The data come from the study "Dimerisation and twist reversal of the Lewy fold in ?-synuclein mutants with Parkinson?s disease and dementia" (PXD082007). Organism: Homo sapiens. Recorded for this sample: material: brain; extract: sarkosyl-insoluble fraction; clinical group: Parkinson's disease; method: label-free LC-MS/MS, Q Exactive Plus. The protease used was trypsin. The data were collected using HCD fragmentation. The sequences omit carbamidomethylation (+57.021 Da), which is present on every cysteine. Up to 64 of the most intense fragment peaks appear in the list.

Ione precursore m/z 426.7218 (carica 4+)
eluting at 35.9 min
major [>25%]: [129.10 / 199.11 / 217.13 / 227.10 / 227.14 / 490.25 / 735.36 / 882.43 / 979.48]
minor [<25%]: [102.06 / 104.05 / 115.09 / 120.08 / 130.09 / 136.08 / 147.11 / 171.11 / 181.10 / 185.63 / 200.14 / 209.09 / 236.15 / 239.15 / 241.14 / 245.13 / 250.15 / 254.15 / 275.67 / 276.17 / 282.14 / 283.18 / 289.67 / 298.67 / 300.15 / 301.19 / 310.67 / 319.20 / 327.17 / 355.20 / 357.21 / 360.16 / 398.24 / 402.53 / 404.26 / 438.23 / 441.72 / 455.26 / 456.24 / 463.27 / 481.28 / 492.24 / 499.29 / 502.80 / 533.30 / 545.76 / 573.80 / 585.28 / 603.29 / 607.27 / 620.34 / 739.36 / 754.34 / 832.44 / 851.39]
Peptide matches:
  AKTPTPEPFDSETRK [0.99]
Elemental formula: C74H118N20O26 | Error: +3.2 ppm | Backbone bonds with an ion: 12 of 14 | Protein's organism: Homo sapiens | Order not shown by the fragments: A1-K2, T13-R14
Ions assigned:
m/z 102.06: Imm-E
m/z 120.08: Imm-F
m/z 129.10: y(1)-H2O
m/z 130.09: y(1)-NH3
m/z 147.11: y(1)
m/z 171.11: internal-TP-CO
m/z 181.10: internal-TP-H2O
m/z 199.11: internal-TP
m/z 200.14: b(2)
m/z 209.09: internal-PE-H2O
m/z 217.13: internal-PF-CO
m/z 227.10: internal-PE
m/z 241.14: b(5)-H2O++
m/z 245.13: internal-PF
m/z 250.15: b(5)++
m/z 282.14: internal-TPT-H2O
m/z 283.18: b(3)-H2O
m/z 289.67: b(6)-H2O++
m/z 298.67: b(6)++
m/z 300.15: internal-TPT
m/z 301.19: b(3)
m/z 310.67: y(5)++
m/z 327.17: y(8)+++
m/z 360.16: internal-PFD
m/z 398.24: b(4)
m/z 402.53: y(10)+++
m/z 404.26: y(3)
m/z 441.72: y(7)++
m/z 481.28: b(5)-H2O
m/z 490.25: y(8)++
m/z 499.29: b(5)
m/z 533.30: y(4)
m/z 545.76: y(9)-H2O++
m/z 603.29: y(10)++
m/z 620.34: y(5)
m/z 735.36: y(6)
m/z 882.43: y(7)
m/z 979.48: y(8)